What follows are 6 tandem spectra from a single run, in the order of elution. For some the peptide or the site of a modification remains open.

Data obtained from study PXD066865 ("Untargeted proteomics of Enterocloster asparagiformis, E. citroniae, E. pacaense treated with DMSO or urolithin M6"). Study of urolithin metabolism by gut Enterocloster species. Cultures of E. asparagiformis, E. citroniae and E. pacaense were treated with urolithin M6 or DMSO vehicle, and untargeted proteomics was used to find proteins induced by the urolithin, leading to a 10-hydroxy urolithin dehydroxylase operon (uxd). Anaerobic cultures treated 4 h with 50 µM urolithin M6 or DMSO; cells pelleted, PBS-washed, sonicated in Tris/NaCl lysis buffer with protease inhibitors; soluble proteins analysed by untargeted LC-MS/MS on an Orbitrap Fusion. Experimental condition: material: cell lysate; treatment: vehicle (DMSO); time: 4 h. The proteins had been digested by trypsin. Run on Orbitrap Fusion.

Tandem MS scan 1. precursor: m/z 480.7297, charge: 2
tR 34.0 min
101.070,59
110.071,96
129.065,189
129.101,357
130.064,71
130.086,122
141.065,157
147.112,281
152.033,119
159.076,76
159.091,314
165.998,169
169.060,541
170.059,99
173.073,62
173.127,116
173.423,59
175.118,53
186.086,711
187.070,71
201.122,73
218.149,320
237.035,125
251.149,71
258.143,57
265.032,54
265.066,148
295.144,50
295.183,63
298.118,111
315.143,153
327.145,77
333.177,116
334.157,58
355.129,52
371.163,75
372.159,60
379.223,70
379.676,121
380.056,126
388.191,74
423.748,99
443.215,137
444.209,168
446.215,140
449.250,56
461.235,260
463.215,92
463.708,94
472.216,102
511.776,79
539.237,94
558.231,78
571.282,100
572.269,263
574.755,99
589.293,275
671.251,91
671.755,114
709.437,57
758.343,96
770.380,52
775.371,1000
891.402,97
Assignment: no reliable match

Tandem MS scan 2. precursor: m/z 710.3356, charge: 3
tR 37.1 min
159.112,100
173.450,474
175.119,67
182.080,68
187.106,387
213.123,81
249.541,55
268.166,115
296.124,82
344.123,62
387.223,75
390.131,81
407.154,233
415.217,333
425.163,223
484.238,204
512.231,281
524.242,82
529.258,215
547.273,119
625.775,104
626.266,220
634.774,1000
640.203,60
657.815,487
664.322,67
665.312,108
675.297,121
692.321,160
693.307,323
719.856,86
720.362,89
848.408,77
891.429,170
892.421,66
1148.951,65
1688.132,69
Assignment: unknown

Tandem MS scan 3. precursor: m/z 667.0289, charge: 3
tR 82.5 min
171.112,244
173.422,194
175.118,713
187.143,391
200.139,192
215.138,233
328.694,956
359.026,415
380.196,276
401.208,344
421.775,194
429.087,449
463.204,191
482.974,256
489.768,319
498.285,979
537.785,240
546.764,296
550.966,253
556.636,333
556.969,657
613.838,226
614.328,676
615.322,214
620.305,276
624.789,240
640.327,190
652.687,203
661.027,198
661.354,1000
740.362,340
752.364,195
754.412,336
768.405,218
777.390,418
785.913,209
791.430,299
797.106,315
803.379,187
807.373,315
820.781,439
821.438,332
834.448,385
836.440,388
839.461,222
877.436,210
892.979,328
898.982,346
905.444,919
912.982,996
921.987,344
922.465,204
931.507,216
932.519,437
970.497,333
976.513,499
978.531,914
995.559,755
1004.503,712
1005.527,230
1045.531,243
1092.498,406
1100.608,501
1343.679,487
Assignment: not identified

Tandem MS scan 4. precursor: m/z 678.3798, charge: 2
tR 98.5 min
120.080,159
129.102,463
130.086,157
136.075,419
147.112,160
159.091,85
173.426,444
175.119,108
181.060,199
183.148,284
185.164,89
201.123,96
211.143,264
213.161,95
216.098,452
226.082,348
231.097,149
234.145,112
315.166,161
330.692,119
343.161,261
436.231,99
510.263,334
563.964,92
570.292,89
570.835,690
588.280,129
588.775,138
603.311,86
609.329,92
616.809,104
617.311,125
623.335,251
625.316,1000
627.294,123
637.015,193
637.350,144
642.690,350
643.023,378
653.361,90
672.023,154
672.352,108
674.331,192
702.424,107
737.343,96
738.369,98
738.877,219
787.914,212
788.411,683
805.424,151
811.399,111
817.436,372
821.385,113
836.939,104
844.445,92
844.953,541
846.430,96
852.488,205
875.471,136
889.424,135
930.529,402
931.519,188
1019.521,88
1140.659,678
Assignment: SQPLIDLQNISK - 95%
Mods: none | Chemical formula: C59H102N16O20 | Theoretical neutral mass: 1354.7456 Da | Bonds covered: 6 of 11 | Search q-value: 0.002 | Protein's organism: [Clostridium] asparagiforme | Residues whose order the peaks leave open: S1-Q2, P3-L4, L7-I10
Assignments: 129.102 (y1-H2O), 130.086 (y1-NH3), 147.112 (y1), 216.098 (b2), 234.145 (y2), 315.166 (NIS internal), 570.835 (y10^2), 702.424 (y6), 817.436 (y7), 930.529 (y8), 1140.659 (y10)

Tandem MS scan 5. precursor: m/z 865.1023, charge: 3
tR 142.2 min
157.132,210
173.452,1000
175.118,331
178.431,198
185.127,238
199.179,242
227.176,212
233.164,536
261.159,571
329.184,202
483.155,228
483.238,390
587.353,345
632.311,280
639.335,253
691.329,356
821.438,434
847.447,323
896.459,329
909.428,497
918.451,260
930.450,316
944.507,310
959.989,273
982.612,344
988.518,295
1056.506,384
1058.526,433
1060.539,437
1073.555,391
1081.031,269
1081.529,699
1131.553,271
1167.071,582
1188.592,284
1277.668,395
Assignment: not identified

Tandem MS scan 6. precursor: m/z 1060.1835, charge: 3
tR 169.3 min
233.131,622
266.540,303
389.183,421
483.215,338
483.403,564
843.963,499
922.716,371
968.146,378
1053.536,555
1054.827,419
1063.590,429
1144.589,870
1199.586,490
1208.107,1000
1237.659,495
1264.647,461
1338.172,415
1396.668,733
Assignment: M[+15.9949]LQDM[+15.9949]LEC[+58.0055]PELVHGALAAITETTIDFVK - 90%
Protein's organism: Enterocloster citroniae
Assignments: 233.131 (a2), 389.183 (b3), 843.963 (y16^2), 1053.536 (y9), 1199.586 (y22-NH3^2), 1208.107 (y22^2), 1237.659 (y11), 1264.647 (y23^2), 1338.172 (y24^2)